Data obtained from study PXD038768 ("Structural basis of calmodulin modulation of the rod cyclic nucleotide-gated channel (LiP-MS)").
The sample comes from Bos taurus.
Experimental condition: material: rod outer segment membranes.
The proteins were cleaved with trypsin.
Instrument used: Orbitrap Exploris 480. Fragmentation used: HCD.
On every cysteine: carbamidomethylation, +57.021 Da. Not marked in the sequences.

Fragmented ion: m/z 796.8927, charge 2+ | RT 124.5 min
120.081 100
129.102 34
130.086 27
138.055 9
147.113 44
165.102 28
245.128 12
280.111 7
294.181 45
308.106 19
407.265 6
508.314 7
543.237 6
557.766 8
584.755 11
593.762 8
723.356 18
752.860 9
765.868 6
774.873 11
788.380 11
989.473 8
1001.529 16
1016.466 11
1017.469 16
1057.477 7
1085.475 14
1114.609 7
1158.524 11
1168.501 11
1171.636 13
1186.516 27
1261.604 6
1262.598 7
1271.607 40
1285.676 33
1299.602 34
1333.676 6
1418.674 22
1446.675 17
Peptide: FCNGLTQIETLFK with a sodium ion in place of a proton (+21.982 Da); the site is not settled (strong)
Protein: Creatine kinase B-type (CKB, Q5EA61)
Location: 253-265
Fragment annotation:
ion	m/z
imm F	120.081
y2	294.181
y1	147.113
a11	1271.607
y1-H2O	129.102
b11	1299.602
y11	1285.676
y1-NH3	130.086
b10	1186.516
a12	1418.674
b2	308.106
y12(2+)	723.356
b12	1446.675
y8	1001.529
b9	1085.475
y10	1171.636
precursor-NH3(2+)	788.380
b10-H2O	1168.501
a10	1158.524
a9	1057.477
a2	280.111
y9	1114.609
y4	508.314
y3	407.265